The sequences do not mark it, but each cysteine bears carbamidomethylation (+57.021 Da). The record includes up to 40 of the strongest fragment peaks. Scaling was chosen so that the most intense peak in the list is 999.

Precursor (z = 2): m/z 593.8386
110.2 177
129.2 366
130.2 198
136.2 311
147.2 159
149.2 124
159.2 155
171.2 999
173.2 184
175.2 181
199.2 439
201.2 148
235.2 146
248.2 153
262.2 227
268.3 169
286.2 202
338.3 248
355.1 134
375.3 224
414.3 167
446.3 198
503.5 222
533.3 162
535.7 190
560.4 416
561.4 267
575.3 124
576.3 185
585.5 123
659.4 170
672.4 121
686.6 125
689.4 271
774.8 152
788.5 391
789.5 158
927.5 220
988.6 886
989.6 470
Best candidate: VVSLVQDAVEK
Reliability: 0.99
Mods: none
Chemical formula: C52H91N13O18
Precursor mass error: +1.8 ppm
Intensity explained: 53%
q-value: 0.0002
Measured neutral mass: 1185.663 Da
Order not fixed by the main ion series: V9-E10
Peak identities:
110.2 177 unknown
129.2 366 y1-H2O
130.2 198 unknown
136.2 311 unknown
147.2 159 y1
149.2 124 unknown
159.2 155 unknown
171.2 999 a2
173.2 184 unknown
175.2 181 unknown
199.2 439 b2
201.2 148 unknown
235.2 146 unknown
248.2 153 unknown
262.2 227 unknown
268.3 169 b3-H2O
286.2 202 b3
338.3 248 unknown
355.1 134 unknown
375.3 224 y3
414.3 167 unknown
446.3 198 y4
503.5 222 unknown
533.3 162 unknown
535.7 190 unknown
560.4 416 unknown
561.4 267 y5
575.3 124 unknown
576.3 185 unknown
585.5 123 unknown
659.4 170 unknown
672.4 121 y6-NH3
686.6 125 unknown
689.4 271 y6
774.8 152 unknown
788.5 391 y7
789.5 158 y7 13C
927.5 220 unknown
988.6 886 y9
989.6 470 y9 13C

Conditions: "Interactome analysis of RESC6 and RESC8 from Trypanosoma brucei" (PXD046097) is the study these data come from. The material is from Trypanosoma brucei. Biotin labelling (100 µM, 20 min), mitochondrial isolation, streptavidin bead pulldown, SDS-aided on-bead precipitation and trypsin digestion; nano-LC on a 65 cm CSH C18 column, Orbitrap Fusion Lumos, DDA with HCD and ion trap MS2. Experimental condition: strain: procyclic form 29-13; material: mitochondrial extract; extract: streptavidin pulldown of biotinylated proteins; genotype: RESC6-TurboID, RESC14 RNAi. Protein cleavage by trypsin. The fragmentation method was HCD, and the measurements were made on Orbitrap Fusion Lumos. Fragments were measured at unit resolution, so match them within 0.5 m/z.